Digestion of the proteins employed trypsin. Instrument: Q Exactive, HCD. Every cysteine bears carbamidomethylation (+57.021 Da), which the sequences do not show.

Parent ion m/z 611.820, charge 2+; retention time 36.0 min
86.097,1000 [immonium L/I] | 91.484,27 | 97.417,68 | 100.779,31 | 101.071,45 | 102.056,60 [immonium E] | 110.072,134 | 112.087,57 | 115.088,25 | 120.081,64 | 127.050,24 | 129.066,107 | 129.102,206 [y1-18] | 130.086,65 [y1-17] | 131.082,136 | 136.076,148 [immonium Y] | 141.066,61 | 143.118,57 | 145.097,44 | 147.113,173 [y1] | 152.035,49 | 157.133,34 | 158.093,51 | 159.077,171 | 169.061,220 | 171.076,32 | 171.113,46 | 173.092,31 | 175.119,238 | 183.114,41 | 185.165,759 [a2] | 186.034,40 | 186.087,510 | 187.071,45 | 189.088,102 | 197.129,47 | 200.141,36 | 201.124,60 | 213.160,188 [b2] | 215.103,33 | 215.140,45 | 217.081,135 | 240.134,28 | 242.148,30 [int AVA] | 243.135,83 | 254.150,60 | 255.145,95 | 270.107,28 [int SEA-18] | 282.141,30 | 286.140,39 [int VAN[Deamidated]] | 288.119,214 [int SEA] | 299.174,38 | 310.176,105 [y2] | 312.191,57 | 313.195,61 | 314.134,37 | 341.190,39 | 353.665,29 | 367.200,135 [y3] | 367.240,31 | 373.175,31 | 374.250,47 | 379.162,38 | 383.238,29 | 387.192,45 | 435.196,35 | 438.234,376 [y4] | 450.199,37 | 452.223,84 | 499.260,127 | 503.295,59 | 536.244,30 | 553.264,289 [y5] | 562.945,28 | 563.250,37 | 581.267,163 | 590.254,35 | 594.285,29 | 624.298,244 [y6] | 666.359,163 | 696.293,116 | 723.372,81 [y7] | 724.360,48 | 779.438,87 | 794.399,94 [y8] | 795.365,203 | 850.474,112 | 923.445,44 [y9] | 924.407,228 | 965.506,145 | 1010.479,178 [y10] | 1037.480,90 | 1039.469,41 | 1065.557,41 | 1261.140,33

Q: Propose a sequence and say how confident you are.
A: VISEAVAN[Deamidated]AGYK, near certain, 99%

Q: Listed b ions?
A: b2.